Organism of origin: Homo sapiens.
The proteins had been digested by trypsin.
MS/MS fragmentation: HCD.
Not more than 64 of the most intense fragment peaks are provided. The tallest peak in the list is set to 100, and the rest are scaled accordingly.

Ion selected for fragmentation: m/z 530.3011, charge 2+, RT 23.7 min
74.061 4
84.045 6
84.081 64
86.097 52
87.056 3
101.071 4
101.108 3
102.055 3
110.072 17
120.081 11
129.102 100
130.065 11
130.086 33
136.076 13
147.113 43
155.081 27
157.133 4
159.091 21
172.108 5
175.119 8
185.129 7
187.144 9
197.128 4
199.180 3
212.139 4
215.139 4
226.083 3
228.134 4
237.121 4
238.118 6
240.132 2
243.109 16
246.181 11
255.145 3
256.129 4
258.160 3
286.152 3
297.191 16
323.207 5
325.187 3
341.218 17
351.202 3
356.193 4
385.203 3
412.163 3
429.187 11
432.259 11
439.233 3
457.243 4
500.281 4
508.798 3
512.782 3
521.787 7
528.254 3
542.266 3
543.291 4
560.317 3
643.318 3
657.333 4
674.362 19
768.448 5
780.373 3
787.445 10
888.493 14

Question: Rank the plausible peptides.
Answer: [+43.0058]-KTINQWVK
Chance of being right: 0.99

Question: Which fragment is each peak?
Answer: 147.113 -> y_1 | 246.181 -> y_2 | 432.259 -> y_3 | 560.317 -> y_4 | 674.362 -> y_5 | 787.445 -> y_6 | 888.493 -> y_7 | 172.108 -> b_1 | 500.281 -> b_4 | 457.243 -> b_7(2+) | 129.102 -> y_1-H2O | 130.086 -> y_1-NH3 | 543.291 -> y_4-NH3 | 657.333 -> y_5-NH3 | 255.145 -> b_2-H2O | 256.129 -> b_2-NH3 | 521.787 -> parent-NH3(2+) | 356.193 -> int. INQ | 429.187 -> int. NQW | 528.254 -> int. NQWV | 74.061 -> immonium T | 84.045 -> immonium Q-NH3 | 84.081 -> immonium K-NH3 | 86.097 -> immonium L/I | 87.056 -> immonium N | 101.071 -> immonium Q | 101.108 -> immonium K | 159.091 -> immonium W

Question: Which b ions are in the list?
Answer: b1, b4 and b7.

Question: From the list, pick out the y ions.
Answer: y1, y2, y3, y4, y5, y6 and y7.

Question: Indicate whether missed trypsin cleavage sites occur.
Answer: The number of missed sites is 1: after K1.

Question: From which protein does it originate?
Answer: Leukocyte elastase inhibitor (SERPINB1, P30740), residues 130 to 137.